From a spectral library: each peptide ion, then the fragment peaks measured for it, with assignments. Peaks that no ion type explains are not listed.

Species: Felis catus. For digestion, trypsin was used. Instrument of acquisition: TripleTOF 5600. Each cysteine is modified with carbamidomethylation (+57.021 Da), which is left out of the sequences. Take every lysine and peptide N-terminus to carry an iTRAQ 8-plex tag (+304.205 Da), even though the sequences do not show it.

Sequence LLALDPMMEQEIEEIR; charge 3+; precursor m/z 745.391
pk 104.052 7.0 <immonium M>
pk 158.092 6.5 <y1-17>
pk 175.119 28.1 <y1>
pk 201.104 11.2 <internal PM-28>
pk 215.139 7.7 <internal EI-28>
pk 229.100 13.0 <internal PM>
pk 229.118 6.2 <internal LD>
pk 240.096 14.2 <internal EQ-18>
pk 241.081 7.8 <internal EE-18>
pk 243.134 6.1 <internal EI>
pk 258.107 15.9 <internal EQ>
pk 259.091 6.9 <internal EE>
pk 261.090 6.3 <internal ME>
pk 271.176 6.2 <y2-17>
pk 288.203 34.5 <y2>
pk 300.156 5.9 <internal ALD>
pk 305.210 14.1 <cleaved tag>
pk 354.162 5.2 <internal EIE-18>
pk 372.176 6.7 <internal EIE>
pk 390.298 10.3 <a1>
pk 417.246 12.7 <y3>
pk 418.293 79.4 <b1>
pk 503.383 6.0 <a2>
pk 531.377 51.8 <b2>
pk 546.286 23.8 <y4>
pk 602.413 66.7 <b3>
pk 659.372 28.8 <y5>
pk 715.501 19.7 <b4>
pk 788.403 26.1 <y6>
pk 830.526 100.0 <b5>
pk 899.454 14.4 <y7-17>
pk 916.475 24.0 <y7>
pk 927.579 12.5 <b6>
pk 1027.505 5.5 <y8-18>
pk 1045.522 23.1 <y8>
pk 1058.613 10.8 <b7>
pk 1176.541 22.8 <y9>
Conf.: 99%

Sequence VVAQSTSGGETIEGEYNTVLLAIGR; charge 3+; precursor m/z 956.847
pk 136.076 16.9 <immonium Y>
pk 175.119 17.8 <y1>
pk 187.071 12.2 <internal GE>
pk 187.145 13.7 <internal TI-28>
pk 198.088 6.1 <internal QS-18>
pk 215.113 9.3 <y2-17>
pk 215.139 8.2 <internal TI>
pk 216.097 8.6 <internal QS>
pk 232.141 37.8 <y2>
pk 278.114 7.8 <internal YN>
pk 305.210 13.2 <cleaved tag>
pk 345.226 23.2 <y3>
pk 361.152 7.3 <internal YNT-18>
pk 376.283 11.8 <a1>
pk 379.161 6.9 <internal YNT>
pk 404.279 100.0 <b1>
pk 416.263 49.9 <y4>
pk 503.349 85.4 <b2>
pk 529.344 30.2 <y5>
pk 574.386 45.6 <b3>
pk 642.430 47.2 <y6>
pk 702.445 60.4 <b4>
pk 741.495 20.3 <y7>
pk 771.464 7.9 <b5-18>
pk 789.477 22.3 <b5>
pk 842.538 13.9 <y8>
pk 872.517 15.8 <b6-18>
pk 890.522 16.5 <b6>
pk 959.547 9.6 <b7-18>
pk 977.556 18.4 <b7>
pk 1016.565 7.4 <b8-18>
pk 1034.590 7.7 <b8>
pk 1091.600 7.2 <b9>
pk 1119.644 45.5 <y10>
pk 1220.637 20.0 <b10>
pk 1248.706 13.7 <y11>
pk 1303.688 22.2 <b11-18>
pk 1305.704 46.3 <y12>
pk 1321.684 11.4 <b11>
pk 1416.736 14.8 <y13-18>
pk 1416.778 10.8 <b12-18>
pk 1434.764 53.7 <b12>
Conf.: 99%

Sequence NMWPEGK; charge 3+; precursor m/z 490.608
pk 104.052 4.7 <immonium M>
pk 159.090 96.1 <immonium W>
pk 199.107 10.5 <internal PE-28>
pk 227.103 7.7 <internal PE>
pk 305.211 13.3 <cleaved tag>
pk 391.257 7.5 <a1>
pk 419.254 100.0 <b1>
pk 451.311 11.8 <y1>
pk 508.337 21.9 <y2>
pk 522.297 25.3 <a2>
pk 550.291 29.5 <b2>
pk 619.368 6.9 <y3-18>
pk 637.389 11.2 <y3>
pk 708.369 5.6 <a3>
pk 734.433 18.2 <y4>
pk 736.378 5.2 <b3>
Conf.: 99%

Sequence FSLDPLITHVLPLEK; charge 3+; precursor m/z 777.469
pk 110.072 85.0 <immonium H>
pk 305.209 26.8 <cleaved tag>
pk 424.284 10.4 <a1>
pk 451.313 38.4 <y1>
pk 452.273 26.2 <b1>
pk 539.313 13.8 <b2>
pk 563.338 10.2 <y2-17>
pk 652.388 11.5 <b3>
pk 767.432 100.0 <b4>
pk 790.487 66.8 <y4>
pk 864.475 13.8 <b5>
pk 903.572 19.1 <y5>
pk 977.547 22.0 <b6>
pk 1173.665 16.4 <b8-18>
pk 1191.699 18.5 <b8>
Conf.: 99%

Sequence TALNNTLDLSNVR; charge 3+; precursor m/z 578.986
pk 158.092 22.2 <y1-17>
pk 175.118 77.3 <y1>
pk 257.160 13.5 <y2-17>
pk 406.259 56.3 <b1>
pk 449.306 12.5 <a2>
pk 459.287 17.0 <b2-18>
pk 475.263 33.0 <y4>
pk 477.298 82.9 <b2>
pk 588.350 61.9 <y5>
pk 590.373 31.9 <b3>
pk 703.376 100.0 <y6>
pk 816.473 28.9 <y7>
pk 917.508 17.0 <y8>
Conf.: 90%